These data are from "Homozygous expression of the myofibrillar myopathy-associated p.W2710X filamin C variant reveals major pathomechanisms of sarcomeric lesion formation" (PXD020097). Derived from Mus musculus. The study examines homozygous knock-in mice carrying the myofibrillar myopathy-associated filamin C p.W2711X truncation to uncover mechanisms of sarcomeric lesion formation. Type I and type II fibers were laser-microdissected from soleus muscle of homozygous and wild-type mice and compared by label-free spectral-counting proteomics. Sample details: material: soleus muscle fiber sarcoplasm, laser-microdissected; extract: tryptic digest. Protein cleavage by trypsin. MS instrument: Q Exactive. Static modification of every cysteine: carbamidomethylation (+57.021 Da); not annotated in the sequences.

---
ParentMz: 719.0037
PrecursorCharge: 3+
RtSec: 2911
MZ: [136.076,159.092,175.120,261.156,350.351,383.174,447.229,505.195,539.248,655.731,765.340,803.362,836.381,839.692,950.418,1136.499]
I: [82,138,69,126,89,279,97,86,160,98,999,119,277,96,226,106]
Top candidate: VSKEEM[Oxidation]TVVWNAPEYDGGK
Assignment confidence: 0.90
Mods: oxidation on M6 | Monoisotopic mass: 2153.9939 Da | Error: -2.2 ppm | Protein: Titin (Ttn, A2ASS6) | Residues: 20196-20214 | Taxon: Mus musculus
Annotated peaks: 136.076 is immonium Y | 159.092 is immonium W | 261.156 is y3 | 383.174 is y7++ | 447.229 is int(M[Oxidation]TVV) | 505.195 is int(PEYD) | 539.248 is y5 | 765.340 is y7 | 803.362 is b7-H2O | 836.381 is y8 | 950.418 is y9 | 1136.499 is y10